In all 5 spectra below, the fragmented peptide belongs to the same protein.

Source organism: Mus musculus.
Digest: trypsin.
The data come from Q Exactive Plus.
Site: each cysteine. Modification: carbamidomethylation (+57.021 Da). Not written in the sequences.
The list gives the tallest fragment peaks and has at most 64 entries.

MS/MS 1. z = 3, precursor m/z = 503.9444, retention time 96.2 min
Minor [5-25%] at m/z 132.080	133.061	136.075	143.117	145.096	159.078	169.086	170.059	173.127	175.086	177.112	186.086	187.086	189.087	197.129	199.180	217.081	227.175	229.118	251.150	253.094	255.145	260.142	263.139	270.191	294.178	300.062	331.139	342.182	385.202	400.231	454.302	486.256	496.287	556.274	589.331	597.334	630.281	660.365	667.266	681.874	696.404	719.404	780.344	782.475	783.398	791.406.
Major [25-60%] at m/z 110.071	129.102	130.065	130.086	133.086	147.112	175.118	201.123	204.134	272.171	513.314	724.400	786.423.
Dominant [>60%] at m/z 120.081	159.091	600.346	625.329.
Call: RLPEEVWSIQPR, 99%
Peak assignments:
625.329: b5
159.091: imm(W)
600.346: y5
175.118: y1
724.400: b6
786.423: y6
513.314: y4
272.171: y2
696.404: a6
597.334: a5
496.287: b4
255.145: y2-NH3
400.231: y3
270.191: b2
385.202: y6-NH3²⁺

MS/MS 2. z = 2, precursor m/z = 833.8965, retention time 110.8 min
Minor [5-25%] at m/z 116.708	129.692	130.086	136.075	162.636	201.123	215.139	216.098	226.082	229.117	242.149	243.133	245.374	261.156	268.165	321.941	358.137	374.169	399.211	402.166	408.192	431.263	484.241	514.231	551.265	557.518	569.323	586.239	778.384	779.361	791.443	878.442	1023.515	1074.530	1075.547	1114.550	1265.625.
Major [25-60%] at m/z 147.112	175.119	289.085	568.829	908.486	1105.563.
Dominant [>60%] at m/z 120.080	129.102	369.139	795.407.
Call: [Acetyl]-MDINQDLPAIDSHR, 99%
Peak assignments:
795.407: y7
289.085: b2
908.486: y8
175.119: y1
1023.515: y9
1265.625: y11
358.137: internal NQD
778.384: y7-NH3
399.211: y3
402.166: b3
514.231: y4
484.241: internal PAIDS
374.169: a3

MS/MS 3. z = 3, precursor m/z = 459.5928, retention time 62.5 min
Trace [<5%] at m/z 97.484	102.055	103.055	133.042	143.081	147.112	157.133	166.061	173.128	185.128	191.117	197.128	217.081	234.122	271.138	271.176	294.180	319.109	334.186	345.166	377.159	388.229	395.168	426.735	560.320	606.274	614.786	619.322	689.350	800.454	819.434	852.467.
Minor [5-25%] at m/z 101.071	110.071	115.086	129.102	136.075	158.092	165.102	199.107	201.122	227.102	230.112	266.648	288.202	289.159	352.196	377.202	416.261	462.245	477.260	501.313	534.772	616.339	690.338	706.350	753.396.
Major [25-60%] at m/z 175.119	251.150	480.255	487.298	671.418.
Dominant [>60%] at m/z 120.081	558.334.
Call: LHTQPELAAQLR, 99%
Peak assignments:
558.334: y5
487.298: y4
480.255: b4
671.418: y6
175.119: y1
251.150: b2
706.350: b6
110.071: imm(H)
227.102: internal PE
416.261: y3
462.245: b4-H2O
230.112: internal TQ
352.196: b3
101.071: imm(Q)
288.202: y2
115.086: internal AA-CO
158.092: y1-NH3
289.159: b5²⁺
199.107: internal PE-CO
157.133: internal LA-CO
271.138: internal AAQ
800.454: y7
102.055: imm(E)
334.186: b3-H2O
185.128: internal LA
345.166: b6-NH3²⁺
143.081: internal AA
271.176: y2-NH3
819.434: b7

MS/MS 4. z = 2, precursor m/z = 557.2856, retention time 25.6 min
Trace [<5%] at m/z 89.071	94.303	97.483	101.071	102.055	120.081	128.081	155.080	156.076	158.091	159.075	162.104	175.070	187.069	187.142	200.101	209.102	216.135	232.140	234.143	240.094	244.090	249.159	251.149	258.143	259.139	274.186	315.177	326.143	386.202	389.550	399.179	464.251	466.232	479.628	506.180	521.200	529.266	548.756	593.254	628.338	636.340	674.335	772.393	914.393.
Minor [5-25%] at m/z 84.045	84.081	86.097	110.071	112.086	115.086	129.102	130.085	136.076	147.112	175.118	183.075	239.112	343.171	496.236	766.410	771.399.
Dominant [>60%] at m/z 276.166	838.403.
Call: GERPPVSDTR, 99%
Peak assignments:
276.166: y2
838.403: b8
343.171: b3
771.399: y7
175.118: y1
84.045: imm(E-H2O)
496.236: internal PPVSD
112.086: imm(R-NH3)
102.055: imm(E)
187.069: b2
326.143: b3-NH3
386.202: y7²⁺
464.251: y8²⁺
159.075: a2
315.177: a3
158.091: y1-NH3
636.340: b6
674.335: y6
259.139: y2-NH3

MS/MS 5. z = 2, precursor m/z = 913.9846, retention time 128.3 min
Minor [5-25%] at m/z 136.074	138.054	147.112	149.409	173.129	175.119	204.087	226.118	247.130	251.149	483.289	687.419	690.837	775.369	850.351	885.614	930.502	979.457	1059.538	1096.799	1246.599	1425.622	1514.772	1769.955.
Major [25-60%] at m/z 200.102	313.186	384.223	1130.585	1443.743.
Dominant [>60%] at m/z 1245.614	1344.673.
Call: AQIAVVDAENEATNLLR, 99%
Peak assignments:
1344.673: y12
1245.614: y11
1130.585: y10
313.186: b3
200.102: b2
384.223: b4
1443.743: y13
1059.538: y9
1514.772: y14
930.502: y8
687.419: y6
483.289: b5
175.119: y1

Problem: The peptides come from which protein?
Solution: Villin-like protein (Vill, Q91YD6).

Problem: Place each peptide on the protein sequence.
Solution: MDINQDLPAIDSHR (1-14), AQIAVVDAENEATNLLR (206-222), LHTQPELAAQLR (373-384), GERPPVSDTR (500-509), RLPEEVWSIQPR (602-613).

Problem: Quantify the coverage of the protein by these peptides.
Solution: 65 of the 859 residues, or 8%.